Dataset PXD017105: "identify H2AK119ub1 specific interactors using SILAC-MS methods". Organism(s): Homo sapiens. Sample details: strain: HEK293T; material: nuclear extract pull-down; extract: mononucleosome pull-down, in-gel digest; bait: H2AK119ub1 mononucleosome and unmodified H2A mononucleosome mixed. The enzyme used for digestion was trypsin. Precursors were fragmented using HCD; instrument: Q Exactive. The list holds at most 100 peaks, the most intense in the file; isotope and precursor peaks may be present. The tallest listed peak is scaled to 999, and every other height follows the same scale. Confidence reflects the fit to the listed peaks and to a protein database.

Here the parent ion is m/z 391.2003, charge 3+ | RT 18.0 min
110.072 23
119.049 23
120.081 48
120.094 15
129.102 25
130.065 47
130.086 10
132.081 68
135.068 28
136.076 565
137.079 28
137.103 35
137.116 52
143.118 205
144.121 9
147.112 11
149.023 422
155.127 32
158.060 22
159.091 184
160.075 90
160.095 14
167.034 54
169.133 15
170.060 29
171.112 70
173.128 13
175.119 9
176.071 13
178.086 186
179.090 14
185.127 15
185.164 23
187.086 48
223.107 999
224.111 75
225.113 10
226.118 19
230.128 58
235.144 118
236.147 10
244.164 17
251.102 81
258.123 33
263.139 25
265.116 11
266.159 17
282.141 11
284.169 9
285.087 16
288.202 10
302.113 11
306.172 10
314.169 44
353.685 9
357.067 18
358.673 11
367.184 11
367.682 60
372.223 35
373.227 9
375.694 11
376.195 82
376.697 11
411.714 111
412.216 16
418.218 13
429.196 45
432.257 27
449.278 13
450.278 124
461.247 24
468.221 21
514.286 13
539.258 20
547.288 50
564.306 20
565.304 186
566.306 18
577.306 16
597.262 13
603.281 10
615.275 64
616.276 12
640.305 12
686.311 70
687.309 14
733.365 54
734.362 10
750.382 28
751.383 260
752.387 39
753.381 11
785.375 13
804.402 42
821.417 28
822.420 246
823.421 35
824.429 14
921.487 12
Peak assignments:
ion	m/z
y1 +K(+8.01)	155.13
y2 +E	284.17
y3 +R(+10.01)	450.28
y4 +D	565.30
y5 +W	751.38
y5++	376.20
y6 +A	822.42
y6++	411.71
y7 +V	921.49
y7++	461.25
b2 +SY	251.10
y1-H2O	137.12
y2-H2O	266.16
y5-NH3++	367.68
a2	223.11
VA-CO internal	143.12
VA internal	171.11
AW-CO internal	230.13
YV-CO internal	235.14
AW internal	258.12
YV internal	263.14
DR(+10.01) internal	282.14
WD internal	302.11
WDR(+10.01) internal	468.22
AWDR(+10.01) internal	539.26
WDR(+10.01)E internal	597.26
imm(Y)	136.08
imm(W)	159.09
imm(Y) isotope	137.08
VA-CO internal isotope	144.12
imm(W) isotope	160.10
a2 isotope	224.11
a2 2nd isotope	225.11
YV-CO internal isotope	236.15
y5++ isotope	376.70
y6++ isotope	412.22
y4 isotope	566.31
y5 isotope	752.39
y6 isotope	823.42
y6 2nd isotope	824.43
Candidate: SYVAWDR(+10.01)EK(+8.01) 99%
Modified residues: a heavy SILAC label on R7 and a heavy SILAC label on K9
Chemical formula: C40[13C]12H76N8[15N]6O16
Monoisotopic mass: 1170.5788 Da
Mass error: +0.2 ppm
Share of listed intensity explained: 65%
Protein: DNA-dependent protein kinase catalytic subunit (PRKDC, P78527)
Protein positions: 882-890
Organism: Homo sapiens